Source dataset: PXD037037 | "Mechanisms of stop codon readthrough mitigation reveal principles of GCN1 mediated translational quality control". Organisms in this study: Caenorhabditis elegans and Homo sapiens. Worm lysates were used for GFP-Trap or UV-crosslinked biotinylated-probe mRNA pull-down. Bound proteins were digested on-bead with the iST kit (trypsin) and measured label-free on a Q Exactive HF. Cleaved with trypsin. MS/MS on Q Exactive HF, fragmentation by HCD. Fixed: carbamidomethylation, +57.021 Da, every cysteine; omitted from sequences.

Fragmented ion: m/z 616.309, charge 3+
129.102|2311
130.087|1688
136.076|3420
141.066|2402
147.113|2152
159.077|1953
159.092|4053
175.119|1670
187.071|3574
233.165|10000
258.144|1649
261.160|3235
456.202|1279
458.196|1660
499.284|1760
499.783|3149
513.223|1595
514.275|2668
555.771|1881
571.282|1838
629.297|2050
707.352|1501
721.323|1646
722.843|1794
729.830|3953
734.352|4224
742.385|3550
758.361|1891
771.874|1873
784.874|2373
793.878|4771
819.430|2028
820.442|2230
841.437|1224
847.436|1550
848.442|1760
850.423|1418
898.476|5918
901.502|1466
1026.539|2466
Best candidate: FLAAGLNADNLVATYQK, carrying a potassium ion in place of a proton (+37.956 Da) at an undetermined site, 40%
Peak labels:
y(1)-18	129.10
y(1)-17	130.09
Y immonium	136.08
y(1)	147.11
a(2)	233.17
y(2)-17	258.14
b(2)	261.16
y(13)^2+	722.84
y(14)^2+	758.36
y(15)-18^2+	784.87
y(15)^2+	793.88
y(16)^2+	850.42